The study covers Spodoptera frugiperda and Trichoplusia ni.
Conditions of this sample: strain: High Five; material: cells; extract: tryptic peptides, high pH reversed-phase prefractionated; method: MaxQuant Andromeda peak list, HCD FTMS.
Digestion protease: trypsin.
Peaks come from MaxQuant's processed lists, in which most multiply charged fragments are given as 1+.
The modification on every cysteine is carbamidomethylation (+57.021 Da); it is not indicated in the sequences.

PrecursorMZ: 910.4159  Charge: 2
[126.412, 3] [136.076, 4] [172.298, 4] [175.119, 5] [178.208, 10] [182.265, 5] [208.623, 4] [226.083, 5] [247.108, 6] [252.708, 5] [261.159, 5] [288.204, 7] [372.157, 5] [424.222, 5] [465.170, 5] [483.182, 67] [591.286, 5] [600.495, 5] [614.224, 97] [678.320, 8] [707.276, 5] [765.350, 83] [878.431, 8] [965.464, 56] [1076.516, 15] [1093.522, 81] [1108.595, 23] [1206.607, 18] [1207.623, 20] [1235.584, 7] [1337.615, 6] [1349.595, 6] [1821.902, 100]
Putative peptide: [Gln->pyro-Glu]-QGAENMIQSISSSNQSR (99%)
Modifications: cyclisation to pyroglutamate on the N-terminus
Elemental formula: C71H118N24O30S
Calculated mass: 1818.8166 Da
Matched intensity: 63%
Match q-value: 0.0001
Precursor neutral mass: 1818.817 Da
Residues the ladder does not order: Q1-N5, S13-S16
Assignments: y1 = 175.119, b5-18 = 465.170, b5 = 483.182, y5 = 591.286, b6 = 614.224, y6 = 678.320, y7 = 765.350, y8 = 878.431, y9 = 965.464, y10 = 1093.522, y11 = 1206.607